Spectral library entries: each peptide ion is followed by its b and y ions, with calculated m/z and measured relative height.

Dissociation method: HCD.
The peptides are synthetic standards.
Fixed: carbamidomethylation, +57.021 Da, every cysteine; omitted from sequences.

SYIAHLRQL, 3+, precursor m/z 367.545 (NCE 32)
132.102	6% = y1
251.103	7% = b2
260.160	3% = y2
333.706	100% = y5 2+
369.224	47% = y6 2+
416.262	36% = y3
425.767	12% = y7 2+
529.346	91% = y4
666.405	56% = y5
737.442	77% = y6
850.526	4% = y7

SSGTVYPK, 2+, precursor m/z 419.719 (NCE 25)
147.113	11% = y1
175.071	44% = b2
244.166	49% = y2
304.176	1% = y5 2+
333.140	4% = b4
407.229	20% = y3
506.297	11% = y4
595.272	44% = b6
607.345	13% = y5
664.366	100% = y6
751.398	22% = y7

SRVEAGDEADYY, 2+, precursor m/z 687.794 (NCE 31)
182.081	26% = y1
244.140	2% = b2
343.209	2% = b3
345.145	20% = y2
358.172	3% = b7 2+
422.693	7% = b8 2+
458.212	3% = b9 2+
472.251	10% = b4
515.725	2% = b10 2+
543.289	8% = b5
600.310	5% = b6
715.337	23% = b7
844.380	22% = b8
915.417	11% = b9
1030.444	100% = b10
1193.507	10% = b11

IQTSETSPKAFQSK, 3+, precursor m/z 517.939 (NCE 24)
242.150	17% = b2
343.198	1% = b3
497.272	4% = y9 2+
561.793	2% = y10 2+
605.309	9% = y11 2+
655.833	100% = y12 2+
719.862	22% = y13 2+
805.457	2% = y7

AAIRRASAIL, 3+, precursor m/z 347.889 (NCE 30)
143.081	8% = b2
393.751	12% = y7 2+
412.267	3% = b4
450.293	97% = y8 2+
485.811	100% = y9 2+
630.393	16% = y6

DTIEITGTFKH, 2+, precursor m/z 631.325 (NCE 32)
156.077	60% = y1
217.082	54% = b2
284.172	23% = y2
330.166	31% = b3
402.224	5% = y7 2+
459.209	53% = b4
466.745	7% = y8 2+
523.287	18% = y9 2+
532.288	8% = y4
572.293	5% = b5
589.309	42% = y5
690.357	100% = y6
803.441	67% = y7
932.484	85% = y8
1045.568	19% = y9

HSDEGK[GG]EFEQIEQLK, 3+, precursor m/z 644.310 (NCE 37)
147.113	100% = y1
225.098	89% = b2
260.197	64% = y2
340.125	41% = b3
388.255	47% = y3
469.168	49% = b4
517.298	81% = y4
526.189	63% = b5
630.382	78% = y5
758.441	50% = y6
768.327	20% = b6
887.483	58% = y7
897.370	44% = b7
1034.552	50% = y8
1163.594	30% = y9

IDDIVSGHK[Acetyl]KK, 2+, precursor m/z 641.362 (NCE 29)
147.113	16% = y1
229.118	21% = b2
275.208	9% = y2
344.145	96% = b3
363.716	3% = y6 2+
413.251	11% = y7 2+
445.313	11% = y3
457.229	25% = b4
469.793	19% = y8 2+
527.306	60% = y9 2+
568.309	2% = b10 2+
582.372	12% = y4
584.820	53% = y10 2+
639.394	29% = y5
726.426	100% = y6
825.494	88% = y7
837.410	3% = b8
938.578	13% = y8
1007.516	6% = b9
1053.605	22% = y9
1135.611	10% = b10
1168.632	16% = y10

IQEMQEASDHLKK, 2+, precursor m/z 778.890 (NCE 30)
147.113	13% = y1
242.150	100% = b2
275.208	23% = y2
371.193	76% = b3
388.292	4% = y3
502.233	5% = b4
525.351	35% = y4
593.798	4% = y10 2+
640.378	3% = y5
658.319	26% = y11 2+
705.838	5% = b12 2+
722.348	24% = y12 2+
727.410	22% = y6
759.334	4% = b6
798.447	39% = y7
927.489	44% = y8
1032.430	5% = b9
1055.548	26% = y9
1186.589	48% = y10
1282.573	5% = b11
1315.631	76% = y11